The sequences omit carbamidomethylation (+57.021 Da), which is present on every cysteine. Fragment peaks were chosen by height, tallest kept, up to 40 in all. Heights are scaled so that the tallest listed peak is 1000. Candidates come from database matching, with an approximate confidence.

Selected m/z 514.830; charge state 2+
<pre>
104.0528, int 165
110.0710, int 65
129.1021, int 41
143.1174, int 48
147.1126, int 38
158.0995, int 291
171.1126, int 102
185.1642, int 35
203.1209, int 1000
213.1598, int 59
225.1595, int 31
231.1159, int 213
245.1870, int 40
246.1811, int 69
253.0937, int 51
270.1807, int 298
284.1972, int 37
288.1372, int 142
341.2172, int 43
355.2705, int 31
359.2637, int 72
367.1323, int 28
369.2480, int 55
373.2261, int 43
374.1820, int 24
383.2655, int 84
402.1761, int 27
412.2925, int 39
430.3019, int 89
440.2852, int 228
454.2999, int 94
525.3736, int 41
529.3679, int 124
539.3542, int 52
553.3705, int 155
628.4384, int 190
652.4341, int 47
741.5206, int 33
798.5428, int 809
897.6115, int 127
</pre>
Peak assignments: {"imm M": 104.0528, "y1-H2O": 129.1021, "int. GL-CO": 143.1174, "y1": 147.1126, "int. GL": 171.1126, "int. LV-CO": 185.1642, "a2": 203.1209, "int. LV": 213.1598, "b2": 231.1159, "y2": 246.1811, "int. VGL": 270.1807, "int. VAI": 284.1972, "b3": 288.1372, "y3": 359.2637, "int. VGLV": 369.2480, "int. LVVA": 383.2655, "y4-H2O": 412.2925, "y4": 430.3019, "y5": 529.3679, "y6": 628.4384, "y7": 741.5206, "y8": 798.5428, "y9": 897.6115}
Hits:
- MVGLVVAIVK (0.99)
Mods: none
Elemental formula: C48H89N11O11S
Monoisotopic mass: 1027.6464 Da
Cleavages seen: 9 of 9
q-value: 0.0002
Measured neutral mass: 1027.645 Da
Order taken from the database: none

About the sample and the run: Enzymatic digestion was performed using trypsin. Instrument = Orbitrap Fusion Lumos.